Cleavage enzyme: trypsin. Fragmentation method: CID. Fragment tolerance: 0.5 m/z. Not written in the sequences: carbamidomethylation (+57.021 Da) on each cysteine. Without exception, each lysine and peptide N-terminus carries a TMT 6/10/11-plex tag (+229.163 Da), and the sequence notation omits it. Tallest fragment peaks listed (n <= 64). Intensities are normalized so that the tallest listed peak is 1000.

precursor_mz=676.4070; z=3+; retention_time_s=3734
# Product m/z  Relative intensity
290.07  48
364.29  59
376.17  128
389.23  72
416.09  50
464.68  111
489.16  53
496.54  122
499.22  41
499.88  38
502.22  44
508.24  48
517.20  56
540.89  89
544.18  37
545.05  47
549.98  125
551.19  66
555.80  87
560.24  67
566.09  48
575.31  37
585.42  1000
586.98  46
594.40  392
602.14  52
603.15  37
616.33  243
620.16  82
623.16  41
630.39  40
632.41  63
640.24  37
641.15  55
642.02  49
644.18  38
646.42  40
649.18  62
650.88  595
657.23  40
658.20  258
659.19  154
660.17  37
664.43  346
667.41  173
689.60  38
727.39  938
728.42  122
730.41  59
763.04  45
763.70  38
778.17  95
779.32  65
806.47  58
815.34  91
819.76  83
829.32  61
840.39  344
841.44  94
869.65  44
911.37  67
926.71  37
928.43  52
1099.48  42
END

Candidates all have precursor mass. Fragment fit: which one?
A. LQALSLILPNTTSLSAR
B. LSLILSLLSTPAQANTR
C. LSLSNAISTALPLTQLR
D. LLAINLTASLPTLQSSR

C
Number of matched b and y ions: 2 for A, 1 for B, 12 for C and 1 for D.

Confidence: near certain
Assigned peaks:
m/z 416.09: y3
m/z 464.68: b7^2
m/z 508.24: b8^2
m/z 517.20: y4
m/z 549.98: b9-H2O^2 or y10^2
m/z 585.42: b10-H2O^2
m/z 594.40: b10^2
m/z 650.88: b11^2
m/z 727.39: y6
m/z 728.42: y6 iso1
m/z 806.47: b14^2
m/z 815.34: b6
m/z 840.39: y7
m/z 841.44: y7 iso1
m/z 928.43: b7